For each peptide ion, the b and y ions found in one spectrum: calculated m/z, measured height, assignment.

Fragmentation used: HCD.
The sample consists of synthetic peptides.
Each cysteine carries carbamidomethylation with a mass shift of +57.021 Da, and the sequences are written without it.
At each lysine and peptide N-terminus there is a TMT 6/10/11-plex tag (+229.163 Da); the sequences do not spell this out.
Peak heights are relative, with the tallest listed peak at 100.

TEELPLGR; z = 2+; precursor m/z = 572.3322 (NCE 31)
702.387, 100% b4+
589.303, 76% b3+
555.361, 58% y5+
175.119, 39% y1+
912.524, 26% b6+
684.404, 24% y6+
969.545, 24% b7+
460.260, 21% b2+
442.277, 20% y4+
813.446, 18% y7+
331.218, 16% b1+
232.140, 5% y2+
799.440, 5% b5+
407.227, 2% y7++

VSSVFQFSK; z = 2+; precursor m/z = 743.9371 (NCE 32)
329.239, 100% b1+
602.371, 54% b4+
463.308, 50% y2+
610.376, 46% y3+
885.503, 46% y5+
376.276, 45% y1+
503.303, 44% b3+
1158.636, 41% y8+
416.271, 38% b2+
738.435, 35% y4+
749.440, 34% b5+
877.498, 27% b6+
1024.567, 14% b7+
1071.604, 13% y7+
984.572, 12% y6+
1111.599, 6% b8+

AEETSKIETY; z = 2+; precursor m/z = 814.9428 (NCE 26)
673.882, 100% b8++
724.406, 56% b9++
609.361, 38% b7++
552.819, 24% b6++
430.250, 14% b2+
559.292, 14% b3+
301.207, 11% b1+
1070.593, 8% y7+
1199.636, 8% y8+
1328.678, 7% y9+
660.340, 5% b4+
969.545, 5% y6+
882.513, 3% y5+
283.129, 2% y2+
1217.714, 1% b7+

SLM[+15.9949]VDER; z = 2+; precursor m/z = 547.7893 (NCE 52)
304.162, 100% y2+
175.119, 58% y1+
317.202, 34% b1+
430.286, 23% b2+
419.188, 2% y3+
518.257, 2% y4+
577.322, 2% b3+

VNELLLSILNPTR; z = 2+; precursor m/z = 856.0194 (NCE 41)
685.408, 100% b4+
572.324, 98% b3+
798.492, 95% b5+
175.119, 57% y1+
329.239, 54% b1+
373.219, 42% y3+
998.608, 41% b7+
443.282, 39% b2+
911.576, 38% b6+
1382.800, 37% y12+
913.547, 29% y8+
1139.715, 29% y10+
800.462, 27% y7+
1026.631, 27% y9+
487.262, 17% y4+
600.346, 15% y5+
713.430, 11% y6+
1268.757, 11% y11+
1111.692, 5% b8+
1224.776, 5% b9+
1338.819, 5% b10+
276.167, 3% y2+

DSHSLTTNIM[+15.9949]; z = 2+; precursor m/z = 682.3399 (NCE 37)
656.320, 100% b4+
166.053, 87% y1+
569.288, 81% b3+
769.404, 63% b5+
385.206, 44% b5++
345.197, 39% b1+
279.137, 38% y2+
435.730, 35% b6++
1085.542, 35% b8+
432.229, 28% b2+
870.452, 22% b6+
543.275, 18% b8++
486.253, 13% b7++
971.500, 7% b7+

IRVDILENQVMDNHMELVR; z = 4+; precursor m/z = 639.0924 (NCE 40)
357.229, 100% b4++
591.856, 83% b8++
655.885, 83% b9++
647.354, 77% y5+
534.834, 65% b7++
175.119, 49% y1+
470.313, 43% b6++
516.314, 39% y4+
413.771, 24% b5++
1144.524, 21% y9+
898.456, 20% y7+
343.254, 19% b1+
387.271, 19% y3+
784.413, 17% y6+
705.419, 16% b10++
713.451, 16% b4+
1013.483, 16% y8+
828.453, 15% b12++
1182.704, 15% b8+
392.710, 13% y6++
1068.661, 10% b7+
250.181, 9% b2++
885.474, 9% b13++
274.187, 7% y2+
826.535, 7% b5+
939.619, 7% b6+
449.732, 4% y7++
1243.592, 4% y10+
1310.763, 4% b9+
572.766, 3% y9++
636.338, 3% b14+++
770.940, 3% b11++
864.414, 3% y14++
507.245, 2% y8++
598.424, 2% b3+
299.716, 1% b3++

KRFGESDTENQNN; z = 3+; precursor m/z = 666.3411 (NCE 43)
639.864, 100% b7++
754.909, 31% b9++
811.931, 27% b10++
133.061, 18% y1+
690.388, 17% b8++
538.834, 11% b5++
247.104, 8% y2+
875.960, 4% b11++
372.268, 3% b2++
582.351, 3% b6++
474.313, 2% b4++
587.428, 2% b1+
1278.721, 2% b7+

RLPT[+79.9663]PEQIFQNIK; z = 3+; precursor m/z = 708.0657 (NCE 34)
376.276, 100% y1+
603.403, 79% y3+
878.530, 67% y5+
731.461, 58% y4+
566.292, 54% b7++
489.360, 40% y2+
1345.768, 37% y9+
502.262, 32% b6++
389.215, 29% b4++
622.834, 25% b8++
673.388, 24% y9++
991.614, 23% y6+
386.271, 20% b1+
499.355, 20% b2+
696.368, 16% b9++
1119.672, 15% y7+
560.340, 14% y7++
760.397, 14% b10++
777.422, 10% b4+
439.768, 9% y5++
298.708, 8% b3++
817.419, 8% b11++
250.181, 5% b2++
366.234, 5% y4++
812.421, 3% y11++
193.639, 2% b1++
873.961, 2% b12++
874.475, 2% b5+
1131.576, 2% b7+

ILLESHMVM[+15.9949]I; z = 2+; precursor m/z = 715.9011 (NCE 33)
461.782, 100% b6++
527.302, 66% b7++
576.836, 47% b8++
650.354, 32% b9++
279.137, 19% y2+
785.497, 18% b5+
698.465, 11% b4+
378.206, 9% y3+
922.556, 9% b6+
343.254, 6% b1+
1053.596, 6% b7+
456.338, 4% b2+
569.422, 4% b3+
1152.665, 3% b8+
509.246, 2% y4+
646.305, 2% y5+
733.337, 2% y6+

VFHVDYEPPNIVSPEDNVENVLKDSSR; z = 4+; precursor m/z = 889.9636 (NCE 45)
476.307, 100% b2+
414.234, 93% b5++
613.366, 79% b3+
827.461, 61% b5+
329.239, 51% b1+
307.187, 45% b3++
349.183, 45% y3+
712.434, 20% b4+
1119.567, 19% b7+
990.525, 17% b6+
175.119, 16% y1+
745.412, 14% y11++
915.973, 12% y14++
1276.706, 11% y9+
464.210, 9% y4+
934.552, 9% y6+
959.489, 9% y15++
1147.663, 9% y8+
574.335, 7% y8++
608.814, 7% b8++
356.721, 6% b4++
495.766, 6% b6++
560.287, 6% b7++
1489.817, 6% y11+
821.468, 5% y5+
1033.620, 5% y7+
262.151, 4% y2+
802.926, 4% y12++
1375.774, 4% y10+
638.857, 3% y9++
688.391, 3% y10++
867.447, 3% y13++
1604.844, 3% y12+
1830.939, 3% y14+
467.780, 2% y6++
517.314, 2% y7++
1009.024, 2% y16++
1733.887, 2% y13+
411.238, 1% y5++
1122.587, 1% y18++
1219.640, 1% y20++
1917.972, 1% y15+

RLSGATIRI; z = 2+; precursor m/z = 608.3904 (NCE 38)
542.843, 100% b8++
386.271, 48% b1+
830.509, 45% y8+
586.387, 39% b3+
717.425, 35% y7+
928.578, 27% b7+
464.793, 26% b7++
408.250, 21% b6++
815.494, 21% b6+
288.203, 11% y2+
401.287, 7% y3+
132.102, 5% y1+
630.393, 5% y6+
714.446, 5% b5+
643.409, 4% b4+
499.355, 3% b2+
502.335, 3% y4+

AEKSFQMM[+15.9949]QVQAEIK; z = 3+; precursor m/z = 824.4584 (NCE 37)
575.337, 100% b6++
376.276, 83% y1+
689.440, 71% y4+
489.360, 56% y2+
817.498, 52% y5+
618.402, 42% y3+
640.857, 35% b7++
916.567, 29% y6+
778.404, 28% b9++
511.308, 24% b5++
714.375, 20% b8++
430.250, 15% b2+
1149.667, 13% b6+
437.774, 11% b4++
301.207, 10% b1+
1044.625, 10% y7+
827.938, 8% b10++
1021.608, 8% b5+
394.258, 6% b3++
874.540, 6% b4+
787.508, 5% b3+
891.968, 5% b11++
1280.707, 4% b7+
927.486, 2% b12++
992.008, 2% b13++
1048.550, 1% b14++
1427.743, 1% b8+